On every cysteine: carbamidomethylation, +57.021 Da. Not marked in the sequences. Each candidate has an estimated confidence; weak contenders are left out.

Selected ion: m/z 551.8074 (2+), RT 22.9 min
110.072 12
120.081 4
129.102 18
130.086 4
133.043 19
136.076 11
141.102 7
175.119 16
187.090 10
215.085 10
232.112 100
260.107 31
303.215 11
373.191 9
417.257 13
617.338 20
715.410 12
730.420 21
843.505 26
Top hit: CVLLAENRK
Confidence in the match: almost certain, 99%
PTMs: only the fixed ones
Formula: C46H83N15O14S
Monoisotopic mass: 1101.5965 Da
Explained intensity: 77%
Bond coverage: 5 of 8
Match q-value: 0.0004
From protein: Plasminogen (PLG, A0A9L0SQ87)
Species: Equus caballus
Order not fixed by the main ion series: C1-V2, A5-E6, R8-K9
Explained peaks: 232.112 [a2] | 260.107 [b2] | 843.505 [y7] | 730.420 [y6] | 617.338 [y5] | 133.043 [a1] | 129.102 [y1-H2O] | 417.257 [y3] | 303.215 [y2] | 373.191 [b3] | 130.086 [y1-NH3]

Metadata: Material from Equus caballus was analysed. The sample: material: synovial fluid; extract: native (no depletion). Digestion: trypsin. The instrument used was Q Exactive.